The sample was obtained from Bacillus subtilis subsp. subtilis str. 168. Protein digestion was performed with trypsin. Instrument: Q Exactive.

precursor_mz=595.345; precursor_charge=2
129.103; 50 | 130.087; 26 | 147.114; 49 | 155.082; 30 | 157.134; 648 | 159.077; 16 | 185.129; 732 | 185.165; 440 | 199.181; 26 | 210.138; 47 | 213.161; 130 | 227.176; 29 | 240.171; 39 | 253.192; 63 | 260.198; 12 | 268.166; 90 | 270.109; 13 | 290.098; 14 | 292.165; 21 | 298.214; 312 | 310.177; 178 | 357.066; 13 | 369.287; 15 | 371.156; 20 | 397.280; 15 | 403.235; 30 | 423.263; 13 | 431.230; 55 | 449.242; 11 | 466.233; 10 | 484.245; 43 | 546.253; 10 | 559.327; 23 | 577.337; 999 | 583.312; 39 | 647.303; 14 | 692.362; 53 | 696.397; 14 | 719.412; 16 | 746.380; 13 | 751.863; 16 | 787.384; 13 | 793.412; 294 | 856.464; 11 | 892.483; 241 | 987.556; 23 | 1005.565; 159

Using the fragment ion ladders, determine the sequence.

For the precursor at m/z 595.345 in charge state 2+, the neutral mass is 1188.675 Da.

Reading the y ions from the C-terminus, with water plus a proton (19.018) as the start:
y1 147.114: +128.096 = K
y2 310.177: +163.063 = Y
y3 423.263: +113.086 = L/I
y5 577.337: +154.074 = a mass that would fit G + P
y6 692.362: +115.025 = D
y7 793.412: +101.050 = T
y8 892.483: +99.071 = V
y9 1005.565: +113.082 = L/I
MH+ minus the last y ion: 184.12 = a mass that would fit A + L/I

In the b series, reading runs from the N-terminus and begins at a proton (1.007):
b2 185.129: +184.122 = a mass that would fit A + L/I
b3 298.214: +113.085 = L/I
b4 397.280: +99.066 = V

Reading, N- to C-terminus: [184.122]LVTD[154.074]LYK (unresolved stretches are given as masses). L is written for L/I.

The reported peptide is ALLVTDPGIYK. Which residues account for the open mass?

184.122 Da is AL, whose residues add up to 184.121.
154.074 Da is PG, whose residues add up to 154.074.
The whole peptide comes to 1188.675 Da, against 1188.675 measured.

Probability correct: 0.99
Identified fragments: 129.103 y1-H2O | 130.087 y1-NH3 | 147.114 y1 | 155.082 int. PG | 157.134 a2 | 185.129 b2 | 185.165 int. LV-CO | 199.181 int. LL-CO | 213.161 int. LV | 227.176 int. LL | 268.166 int. PGI | 270.109 int. DPG | 292.165 y2-H2O | 298.214 b3 | 310.177 y2 | 369.287 a4 | 371.156 int. TDPG | 397.280 b4 | 423.263 y3 | 431.230 int. PGIY | 577.337 y5 | 692.362 y6 | 793.412 y7 | 892.483 y8 | 987.556 y9-H2O | 1005.565 y9